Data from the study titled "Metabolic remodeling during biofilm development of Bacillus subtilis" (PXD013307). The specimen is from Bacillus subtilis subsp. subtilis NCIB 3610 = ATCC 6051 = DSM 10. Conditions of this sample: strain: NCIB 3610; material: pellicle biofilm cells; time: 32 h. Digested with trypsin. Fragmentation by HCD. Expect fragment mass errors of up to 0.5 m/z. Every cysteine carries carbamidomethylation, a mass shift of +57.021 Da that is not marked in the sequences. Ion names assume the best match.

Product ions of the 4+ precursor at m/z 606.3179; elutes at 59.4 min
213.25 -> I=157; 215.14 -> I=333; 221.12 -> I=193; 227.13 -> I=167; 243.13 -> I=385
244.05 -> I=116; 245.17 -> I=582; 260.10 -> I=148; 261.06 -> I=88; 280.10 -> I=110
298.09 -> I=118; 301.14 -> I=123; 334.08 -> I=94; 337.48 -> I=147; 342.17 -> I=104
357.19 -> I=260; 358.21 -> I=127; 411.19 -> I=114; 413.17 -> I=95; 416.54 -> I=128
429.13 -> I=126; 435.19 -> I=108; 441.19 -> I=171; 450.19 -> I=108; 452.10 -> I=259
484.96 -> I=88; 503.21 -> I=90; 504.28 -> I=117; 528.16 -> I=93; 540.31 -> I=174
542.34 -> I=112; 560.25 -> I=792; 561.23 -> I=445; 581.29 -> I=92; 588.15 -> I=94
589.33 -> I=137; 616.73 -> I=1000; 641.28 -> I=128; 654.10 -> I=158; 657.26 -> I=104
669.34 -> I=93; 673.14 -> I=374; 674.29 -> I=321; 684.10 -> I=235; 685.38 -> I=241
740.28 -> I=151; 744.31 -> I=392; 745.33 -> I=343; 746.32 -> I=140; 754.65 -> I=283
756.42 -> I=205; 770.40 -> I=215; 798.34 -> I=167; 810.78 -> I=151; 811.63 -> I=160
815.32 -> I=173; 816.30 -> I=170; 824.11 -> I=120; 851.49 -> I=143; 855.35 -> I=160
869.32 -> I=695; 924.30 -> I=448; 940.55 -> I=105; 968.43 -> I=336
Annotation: {"y(2) +IK": 260.10, "y(3) +P": 357.19, "y(4) +F": 504.28, "y(7) +WHL": 940.55, "y(15)++": 924.30, "y(15)+++": 616.73, "b(2) +GY": 221.12, "b(3) +I": 334.08, "b(6) +ELP": 673.14, "y(12)++ or y(6)": 754.65}
Top candidate: GYIELPELSEDHVWHLFPIK
Chance of being right: 99%
Modified residues: none
Protein's organism: Bacillus subtilis
Measured neutral mass: 2421.242 Da